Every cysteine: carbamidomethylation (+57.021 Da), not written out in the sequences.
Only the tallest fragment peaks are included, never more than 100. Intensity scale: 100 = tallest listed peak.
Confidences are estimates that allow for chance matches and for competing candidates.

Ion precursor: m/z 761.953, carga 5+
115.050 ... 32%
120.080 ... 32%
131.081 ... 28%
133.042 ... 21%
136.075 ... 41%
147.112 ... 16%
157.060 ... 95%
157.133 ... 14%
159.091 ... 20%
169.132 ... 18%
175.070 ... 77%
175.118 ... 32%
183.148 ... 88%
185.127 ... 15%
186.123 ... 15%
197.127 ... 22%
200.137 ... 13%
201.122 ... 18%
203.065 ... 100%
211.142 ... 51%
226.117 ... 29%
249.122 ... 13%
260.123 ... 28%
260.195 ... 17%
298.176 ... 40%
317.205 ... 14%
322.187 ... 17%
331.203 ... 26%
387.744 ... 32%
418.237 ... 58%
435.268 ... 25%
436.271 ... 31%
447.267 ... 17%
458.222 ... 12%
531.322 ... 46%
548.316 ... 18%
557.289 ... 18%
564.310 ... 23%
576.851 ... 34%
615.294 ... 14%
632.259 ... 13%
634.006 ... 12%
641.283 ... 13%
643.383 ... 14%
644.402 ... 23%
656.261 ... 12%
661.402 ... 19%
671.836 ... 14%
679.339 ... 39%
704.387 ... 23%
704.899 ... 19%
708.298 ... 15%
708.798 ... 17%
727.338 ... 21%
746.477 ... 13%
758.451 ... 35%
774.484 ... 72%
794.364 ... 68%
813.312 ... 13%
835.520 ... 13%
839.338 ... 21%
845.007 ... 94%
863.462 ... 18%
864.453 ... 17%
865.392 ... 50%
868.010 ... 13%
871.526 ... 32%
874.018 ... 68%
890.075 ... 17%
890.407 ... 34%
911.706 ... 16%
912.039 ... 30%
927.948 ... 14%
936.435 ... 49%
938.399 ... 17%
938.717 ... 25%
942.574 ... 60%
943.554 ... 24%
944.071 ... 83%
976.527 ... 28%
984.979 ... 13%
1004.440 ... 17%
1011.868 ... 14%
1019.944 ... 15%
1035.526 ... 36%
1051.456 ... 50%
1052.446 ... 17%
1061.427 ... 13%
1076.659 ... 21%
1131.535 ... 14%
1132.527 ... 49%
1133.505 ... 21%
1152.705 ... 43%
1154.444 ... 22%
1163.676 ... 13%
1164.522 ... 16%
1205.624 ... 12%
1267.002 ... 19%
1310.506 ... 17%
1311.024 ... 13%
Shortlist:
1) SDPVIHTLLPLSPQGEVCDINGTCLDAADDELFR with a calcium ion in place of two protons (+37.947 Da) (unlocalised) [40%]
Neutral mass: 3804.729 Da
Ions assigned: 120.080: imm. F, 133.042: imm. C(cam), 175.070: a2, 175.118: y1, 203.065: b2, 298.176: internal-PLS, 322.187: y2, 418.237: y3-NH3, 435.268: y3, 447.267: internal-PVIH, 548.316: internal-PVIHT, 564.310: y4, 661.402: internal-PVIHTL, 679.339: y5, 794.364: y6, 863.462: b8, 865.392: y7, 936.435: y8, 976.527: b9, 1011.868: y17²⁺, 1051.456: y9, 1061.427: y18²⁺, 1154.444: y20²⁺, 1164.522: y10, 1267.002: y22²⁺, 1310.506: y23²⁺

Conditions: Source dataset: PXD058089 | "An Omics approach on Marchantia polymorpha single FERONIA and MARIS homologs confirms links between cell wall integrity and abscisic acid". This sample is of Marchantia polymorpha origin. Sample details: run type: fraction series; material: thallus with rhizoids; pooled conditions: Tak-1, Tak-2, Mpfer-1, Mpmri-1; extract: strong cation exchange fractionation; fraction: SCX fraction 7. Enzyme used for proteolysis: trypsin. Recorded with HCD fragmentation (instrument: Q Exactive Plus).